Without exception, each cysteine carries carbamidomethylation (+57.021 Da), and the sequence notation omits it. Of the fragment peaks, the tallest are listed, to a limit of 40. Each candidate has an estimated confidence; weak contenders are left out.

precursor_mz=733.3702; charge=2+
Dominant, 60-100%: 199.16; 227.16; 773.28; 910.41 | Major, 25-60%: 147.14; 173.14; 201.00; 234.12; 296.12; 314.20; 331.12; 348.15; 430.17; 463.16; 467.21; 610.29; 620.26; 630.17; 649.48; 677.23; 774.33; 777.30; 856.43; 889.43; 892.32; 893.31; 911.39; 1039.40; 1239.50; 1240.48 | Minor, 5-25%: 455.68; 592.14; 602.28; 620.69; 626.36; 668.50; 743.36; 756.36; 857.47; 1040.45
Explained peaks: y1 147.14, a2 199.16, b2 227.16, y2 234.12, b3-H2O 296.12, b3 314.20, y3-NH3 331.12, y3 348.15, y7++ 455.68, y4 463.16, y5 610.29, y10++ 620.26, y11++ 677.23, y6-NH3 756.36, y6 773.28, b7 856.43, y7 910.41, y7 M+1 911.39, y8 1039.40, y8 M+1 1040.45, y10 1239.50, y10 M+1 1240.48
Leading candidate: ILSIEHYFDNSK (high, 99%)
Theoretical neutral mass: 1464.7249 Da | Mass error: +0.6 ppm | Intensity explained: 62% | Taxon: Trichodesmium erythraeum | Measured neutral mass: 1464.726 Da | Order not fixed by the main ion series: none

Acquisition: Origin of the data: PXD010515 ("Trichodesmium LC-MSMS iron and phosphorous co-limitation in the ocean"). The sample material stems from Trichodesmium erythraeum IMS101. Conditions of this sample: strain: IMS101. Proteins were cut into peptides with trypsin. The peptides were measured on Orbitrap Fusion. Fragment tolerance: 0.5 m/z.